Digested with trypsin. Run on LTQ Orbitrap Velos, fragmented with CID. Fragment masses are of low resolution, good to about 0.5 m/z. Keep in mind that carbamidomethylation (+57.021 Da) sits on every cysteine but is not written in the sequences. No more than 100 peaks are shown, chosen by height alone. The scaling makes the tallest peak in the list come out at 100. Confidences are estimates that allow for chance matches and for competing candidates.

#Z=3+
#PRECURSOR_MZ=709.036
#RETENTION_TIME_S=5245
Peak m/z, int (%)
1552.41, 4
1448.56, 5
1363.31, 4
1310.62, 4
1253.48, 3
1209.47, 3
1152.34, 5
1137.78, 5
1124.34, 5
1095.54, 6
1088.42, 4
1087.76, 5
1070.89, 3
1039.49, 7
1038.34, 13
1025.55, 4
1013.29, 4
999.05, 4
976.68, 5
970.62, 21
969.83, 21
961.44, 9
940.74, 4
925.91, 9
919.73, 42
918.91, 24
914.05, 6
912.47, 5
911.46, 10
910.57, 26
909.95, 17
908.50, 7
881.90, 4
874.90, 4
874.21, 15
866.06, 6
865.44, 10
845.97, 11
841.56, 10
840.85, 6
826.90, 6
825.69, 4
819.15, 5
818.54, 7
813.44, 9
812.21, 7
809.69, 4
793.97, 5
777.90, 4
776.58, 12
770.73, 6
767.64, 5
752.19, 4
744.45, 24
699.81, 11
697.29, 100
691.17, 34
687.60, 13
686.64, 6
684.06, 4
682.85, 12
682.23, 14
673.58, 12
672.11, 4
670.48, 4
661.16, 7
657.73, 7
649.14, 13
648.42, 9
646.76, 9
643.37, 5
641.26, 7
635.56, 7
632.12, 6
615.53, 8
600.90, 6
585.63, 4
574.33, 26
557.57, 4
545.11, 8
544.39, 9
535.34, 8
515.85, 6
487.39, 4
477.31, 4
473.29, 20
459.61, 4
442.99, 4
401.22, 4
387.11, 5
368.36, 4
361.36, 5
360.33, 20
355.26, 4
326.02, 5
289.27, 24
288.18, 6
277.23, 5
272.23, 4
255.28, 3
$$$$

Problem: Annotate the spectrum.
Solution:
  289.27 y2
  360.33 y3
  473.29 y4
  574.33 y5
  687.60 y6
  744.45 y7
  487.39 y10²⁺
  515.85 y11²⁺
  1087.76 y12
  544.39 y12²⁺
  600.90 y13²⁺
  845.97 y17²⁺
  919.73 y18²⁺
  969.83 y19²⁺
  288.18 b3
  1038.34 b9
  1095.54 b10
  1209.47 b12
  1310.62 b13
  691.17 b14²⁺
  776.58 b16²⁺
  918.91 b19²⁺
  535.34 y12-H2O²⁺
  648.42 y14-H2O²⁺
  646.76 b13-H2O²⁺
  909.95 b19-H2O²⁺
  361.36 y3 iso1
  1039.49 b9 iso1

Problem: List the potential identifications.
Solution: DATFDYVIIGGGTAGLTLANR 99%

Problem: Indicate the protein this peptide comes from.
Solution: Patulin synthase like protein (HYQ45_008904, A0A8I2ZLD1), residues 43 to 63 (not unique: other genes encoding it, 1).

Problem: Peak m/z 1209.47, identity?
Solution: The ion b12 accounts for m/z 1209.47: the first 12 residues (DATFDYVIIGGG), charge 1+.

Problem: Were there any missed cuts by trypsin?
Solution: No missed sites.

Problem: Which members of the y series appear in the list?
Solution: y2, y3, y4, y5, y6, y7, y10, y11, y12, y13, y17, y18 and y19.